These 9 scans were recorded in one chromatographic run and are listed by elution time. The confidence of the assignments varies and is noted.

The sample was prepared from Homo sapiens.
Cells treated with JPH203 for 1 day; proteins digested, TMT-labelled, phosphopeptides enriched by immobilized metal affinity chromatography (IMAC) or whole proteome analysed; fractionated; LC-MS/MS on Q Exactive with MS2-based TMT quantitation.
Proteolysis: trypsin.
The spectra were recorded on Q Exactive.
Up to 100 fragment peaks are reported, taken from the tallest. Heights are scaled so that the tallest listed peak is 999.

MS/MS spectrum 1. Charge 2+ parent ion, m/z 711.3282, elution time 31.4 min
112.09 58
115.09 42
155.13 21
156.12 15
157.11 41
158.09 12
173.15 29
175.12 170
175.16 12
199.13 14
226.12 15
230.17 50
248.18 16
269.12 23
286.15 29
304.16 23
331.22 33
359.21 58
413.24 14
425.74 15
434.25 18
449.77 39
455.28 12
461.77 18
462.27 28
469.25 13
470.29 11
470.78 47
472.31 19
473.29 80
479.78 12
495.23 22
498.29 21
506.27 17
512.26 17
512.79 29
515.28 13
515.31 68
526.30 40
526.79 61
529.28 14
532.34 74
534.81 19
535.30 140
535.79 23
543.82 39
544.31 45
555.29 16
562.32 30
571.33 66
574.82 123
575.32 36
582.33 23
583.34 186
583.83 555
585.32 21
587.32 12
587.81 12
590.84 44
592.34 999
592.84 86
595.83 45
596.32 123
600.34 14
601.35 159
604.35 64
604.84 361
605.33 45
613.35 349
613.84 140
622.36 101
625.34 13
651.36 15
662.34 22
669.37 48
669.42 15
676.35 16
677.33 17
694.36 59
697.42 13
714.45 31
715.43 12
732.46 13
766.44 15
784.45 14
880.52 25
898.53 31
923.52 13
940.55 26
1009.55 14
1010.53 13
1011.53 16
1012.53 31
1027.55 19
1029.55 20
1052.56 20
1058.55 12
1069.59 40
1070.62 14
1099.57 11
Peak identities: 175.12 y1, 304.16 y2, 359.21 b1, 515.31 b2, 157.11 y1-H2O, 158.09 y1-NH3, 286.15 y2-H2O, 529.28 y4-H3PO4, 498.29 b2-NH3, 697.42 b4-H3PO4, 331.22 a1, 662.34 prec-H3PO4 2+, 112.09 immonium R-NH3, 230.17 whole tag
Top candidate: [+229.1629]-ERS[+79.9663]LS[+79.9663]RER, 75%

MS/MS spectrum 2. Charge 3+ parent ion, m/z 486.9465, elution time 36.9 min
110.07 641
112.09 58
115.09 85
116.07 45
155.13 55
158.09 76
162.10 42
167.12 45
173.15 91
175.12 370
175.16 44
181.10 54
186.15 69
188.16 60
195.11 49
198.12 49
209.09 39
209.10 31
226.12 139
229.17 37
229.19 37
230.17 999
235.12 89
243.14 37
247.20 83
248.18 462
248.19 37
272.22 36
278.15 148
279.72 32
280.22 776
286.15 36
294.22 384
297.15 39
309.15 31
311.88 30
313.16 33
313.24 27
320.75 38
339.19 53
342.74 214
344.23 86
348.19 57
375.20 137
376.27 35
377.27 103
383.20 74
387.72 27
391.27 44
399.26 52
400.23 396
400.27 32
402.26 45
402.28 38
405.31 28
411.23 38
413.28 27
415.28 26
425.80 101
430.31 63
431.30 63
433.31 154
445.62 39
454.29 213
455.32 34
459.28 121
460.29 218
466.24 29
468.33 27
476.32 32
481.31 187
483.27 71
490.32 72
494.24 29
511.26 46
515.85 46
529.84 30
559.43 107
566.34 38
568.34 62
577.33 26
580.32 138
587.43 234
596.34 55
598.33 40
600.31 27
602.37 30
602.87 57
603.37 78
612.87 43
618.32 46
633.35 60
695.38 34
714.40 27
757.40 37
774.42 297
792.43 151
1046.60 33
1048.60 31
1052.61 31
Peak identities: 175.12 y1, 400.23 y3, 587.43 b1, 294.22 b1 2+, 342.74 b2 2+, 391.27 b3 2+, 158.09 y1-NH3, 286.15 y2-NH3, 383.20 y3-NH3, 483.27 y4-H3PO4, 580.32 y5-H3PO4, 339.19 y6-H3PO4 2+, 774.42 y7-H3PO4, 387.72 y7-H3PO4 2+, 481.31 b5-H3PO4 2+, 529.84 b6-H3PO4 2+, 559.43 a1, 454.29 prec-H3PO4 3+, 112.09 immonium R-NH3, 230.17 whole tag
Top candidate: [+229.1629]-K[+229.1629]PPPT[+79.9663]PQR, 95%
Calculated mass: 1457.8161 Da | Bond coverage: 5 of 7 | Protein match: Ras-associated and pleckstrin homology domains-containing protein 1 (RAPH1, Q70E73) | Organism: Homo sapiens

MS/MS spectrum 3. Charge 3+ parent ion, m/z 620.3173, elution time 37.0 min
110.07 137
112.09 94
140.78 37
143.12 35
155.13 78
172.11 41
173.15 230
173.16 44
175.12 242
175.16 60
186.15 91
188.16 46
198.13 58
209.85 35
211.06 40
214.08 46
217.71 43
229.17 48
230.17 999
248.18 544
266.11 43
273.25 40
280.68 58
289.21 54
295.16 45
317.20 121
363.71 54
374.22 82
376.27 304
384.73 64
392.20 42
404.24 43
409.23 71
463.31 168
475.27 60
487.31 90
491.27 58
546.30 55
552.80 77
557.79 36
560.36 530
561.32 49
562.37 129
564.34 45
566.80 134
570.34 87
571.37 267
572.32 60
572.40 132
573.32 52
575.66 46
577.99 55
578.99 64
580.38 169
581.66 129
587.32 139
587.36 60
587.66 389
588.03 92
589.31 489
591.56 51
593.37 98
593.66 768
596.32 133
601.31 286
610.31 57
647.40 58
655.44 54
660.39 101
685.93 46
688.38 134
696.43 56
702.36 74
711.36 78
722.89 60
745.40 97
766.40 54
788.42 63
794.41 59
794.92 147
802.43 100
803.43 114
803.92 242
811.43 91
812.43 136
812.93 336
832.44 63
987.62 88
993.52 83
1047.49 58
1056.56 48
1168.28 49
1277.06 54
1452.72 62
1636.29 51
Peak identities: nothing assigned
Top candidate: no confident match

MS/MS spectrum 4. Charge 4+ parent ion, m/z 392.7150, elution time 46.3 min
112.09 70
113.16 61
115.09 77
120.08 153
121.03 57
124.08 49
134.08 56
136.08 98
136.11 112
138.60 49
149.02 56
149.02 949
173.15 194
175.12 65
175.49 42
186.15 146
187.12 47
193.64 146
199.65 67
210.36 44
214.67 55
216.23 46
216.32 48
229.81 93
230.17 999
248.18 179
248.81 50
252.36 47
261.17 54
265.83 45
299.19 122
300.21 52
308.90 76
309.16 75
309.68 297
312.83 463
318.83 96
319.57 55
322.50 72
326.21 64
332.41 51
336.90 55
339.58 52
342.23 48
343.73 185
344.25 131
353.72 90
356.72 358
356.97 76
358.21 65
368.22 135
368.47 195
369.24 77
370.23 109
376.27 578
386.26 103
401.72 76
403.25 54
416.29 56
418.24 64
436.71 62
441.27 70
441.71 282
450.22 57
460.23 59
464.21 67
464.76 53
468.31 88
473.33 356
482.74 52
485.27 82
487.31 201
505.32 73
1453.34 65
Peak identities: nothing assigned
Top candidate: not identified

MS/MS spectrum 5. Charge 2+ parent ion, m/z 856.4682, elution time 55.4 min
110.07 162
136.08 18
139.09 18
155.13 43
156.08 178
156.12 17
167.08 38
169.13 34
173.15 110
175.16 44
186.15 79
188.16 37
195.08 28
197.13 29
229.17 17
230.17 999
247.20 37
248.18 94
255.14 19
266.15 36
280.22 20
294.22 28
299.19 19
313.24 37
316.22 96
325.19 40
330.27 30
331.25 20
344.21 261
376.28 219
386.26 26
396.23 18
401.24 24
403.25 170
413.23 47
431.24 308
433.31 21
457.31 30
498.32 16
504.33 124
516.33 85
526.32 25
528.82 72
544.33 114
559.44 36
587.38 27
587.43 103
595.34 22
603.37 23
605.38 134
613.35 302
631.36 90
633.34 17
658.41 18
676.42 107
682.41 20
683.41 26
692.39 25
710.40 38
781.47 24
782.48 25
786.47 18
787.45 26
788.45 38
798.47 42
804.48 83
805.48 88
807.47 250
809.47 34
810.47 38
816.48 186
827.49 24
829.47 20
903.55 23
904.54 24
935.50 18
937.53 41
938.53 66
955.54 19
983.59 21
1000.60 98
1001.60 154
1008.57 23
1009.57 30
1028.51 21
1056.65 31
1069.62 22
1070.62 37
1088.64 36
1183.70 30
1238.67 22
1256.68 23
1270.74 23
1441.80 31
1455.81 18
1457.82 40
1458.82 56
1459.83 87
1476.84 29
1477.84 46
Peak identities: nothing assigned
Top candidate: unknown

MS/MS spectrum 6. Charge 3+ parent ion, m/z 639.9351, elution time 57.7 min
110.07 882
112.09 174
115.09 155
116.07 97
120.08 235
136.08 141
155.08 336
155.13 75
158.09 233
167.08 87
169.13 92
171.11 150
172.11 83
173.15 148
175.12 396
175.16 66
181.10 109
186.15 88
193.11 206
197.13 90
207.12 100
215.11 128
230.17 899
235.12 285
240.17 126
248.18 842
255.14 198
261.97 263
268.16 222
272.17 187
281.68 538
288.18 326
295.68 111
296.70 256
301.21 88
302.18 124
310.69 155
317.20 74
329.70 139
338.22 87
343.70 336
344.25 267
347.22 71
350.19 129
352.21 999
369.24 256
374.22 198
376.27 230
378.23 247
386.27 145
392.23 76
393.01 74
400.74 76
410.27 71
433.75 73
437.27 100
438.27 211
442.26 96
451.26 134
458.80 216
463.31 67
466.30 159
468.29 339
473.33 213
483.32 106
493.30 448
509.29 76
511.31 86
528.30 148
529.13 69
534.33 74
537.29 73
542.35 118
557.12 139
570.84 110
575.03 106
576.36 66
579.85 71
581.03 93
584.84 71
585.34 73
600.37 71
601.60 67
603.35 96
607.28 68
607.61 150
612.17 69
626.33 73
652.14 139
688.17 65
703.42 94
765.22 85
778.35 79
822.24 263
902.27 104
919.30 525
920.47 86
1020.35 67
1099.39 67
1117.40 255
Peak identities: nothing assigned
Top candidate: no confident match

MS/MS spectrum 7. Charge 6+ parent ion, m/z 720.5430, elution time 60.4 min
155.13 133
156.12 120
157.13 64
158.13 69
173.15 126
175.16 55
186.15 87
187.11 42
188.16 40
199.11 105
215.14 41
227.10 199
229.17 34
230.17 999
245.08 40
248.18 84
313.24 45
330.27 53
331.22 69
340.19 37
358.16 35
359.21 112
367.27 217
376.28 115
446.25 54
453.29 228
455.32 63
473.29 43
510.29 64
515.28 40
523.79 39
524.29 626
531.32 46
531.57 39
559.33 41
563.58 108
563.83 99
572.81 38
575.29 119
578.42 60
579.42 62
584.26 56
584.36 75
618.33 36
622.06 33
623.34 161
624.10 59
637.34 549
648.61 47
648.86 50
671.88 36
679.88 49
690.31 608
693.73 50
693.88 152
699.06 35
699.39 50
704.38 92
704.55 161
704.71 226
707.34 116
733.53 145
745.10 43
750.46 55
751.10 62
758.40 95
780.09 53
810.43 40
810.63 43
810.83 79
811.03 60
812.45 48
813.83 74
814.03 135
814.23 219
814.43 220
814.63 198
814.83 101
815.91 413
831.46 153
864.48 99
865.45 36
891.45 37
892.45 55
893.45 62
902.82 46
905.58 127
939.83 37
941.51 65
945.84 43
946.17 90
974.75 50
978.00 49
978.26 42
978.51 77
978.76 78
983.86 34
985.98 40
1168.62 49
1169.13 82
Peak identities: nothing assigned
Top candidate: unidentified

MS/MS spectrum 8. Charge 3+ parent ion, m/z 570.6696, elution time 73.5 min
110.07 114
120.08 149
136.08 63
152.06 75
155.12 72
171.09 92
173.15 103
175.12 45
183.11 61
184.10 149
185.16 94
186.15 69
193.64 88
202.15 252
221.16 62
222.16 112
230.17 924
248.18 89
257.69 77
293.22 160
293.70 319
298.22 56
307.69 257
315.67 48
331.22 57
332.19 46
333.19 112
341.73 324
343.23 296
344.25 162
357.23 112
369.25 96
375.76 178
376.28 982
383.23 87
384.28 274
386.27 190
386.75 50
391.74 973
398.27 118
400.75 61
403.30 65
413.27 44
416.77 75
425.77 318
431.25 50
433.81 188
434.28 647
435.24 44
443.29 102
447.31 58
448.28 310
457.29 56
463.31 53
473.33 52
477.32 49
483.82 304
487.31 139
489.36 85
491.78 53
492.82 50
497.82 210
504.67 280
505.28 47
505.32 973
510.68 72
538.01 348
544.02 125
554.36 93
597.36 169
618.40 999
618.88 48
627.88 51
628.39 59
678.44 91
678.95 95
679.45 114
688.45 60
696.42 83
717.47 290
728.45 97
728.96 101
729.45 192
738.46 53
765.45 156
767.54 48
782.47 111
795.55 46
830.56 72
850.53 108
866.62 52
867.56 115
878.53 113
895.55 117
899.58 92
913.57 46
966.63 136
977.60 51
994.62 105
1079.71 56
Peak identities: nothing assigned
Top candidate: unassigned

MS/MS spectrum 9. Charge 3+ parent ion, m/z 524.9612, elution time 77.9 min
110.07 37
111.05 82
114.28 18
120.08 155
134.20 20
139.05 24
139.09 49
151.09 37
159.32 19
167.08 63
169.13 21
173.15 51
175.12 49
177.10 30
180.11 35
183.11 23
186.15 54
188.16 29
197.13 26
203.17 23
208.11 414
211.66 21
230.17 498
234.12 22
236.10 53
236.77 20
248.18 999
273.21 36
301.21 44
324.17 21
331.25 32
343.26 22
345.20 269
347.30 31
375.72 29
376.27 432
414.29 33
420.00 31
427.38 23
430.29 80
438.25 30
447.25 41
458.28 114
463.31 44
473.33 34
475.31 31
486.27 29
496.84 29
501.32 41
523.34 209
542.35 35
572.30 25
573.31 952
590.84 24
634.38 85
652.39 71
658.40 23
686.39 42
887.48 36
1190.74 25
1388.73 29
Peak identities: nothing assigned
Top candidate: unassigned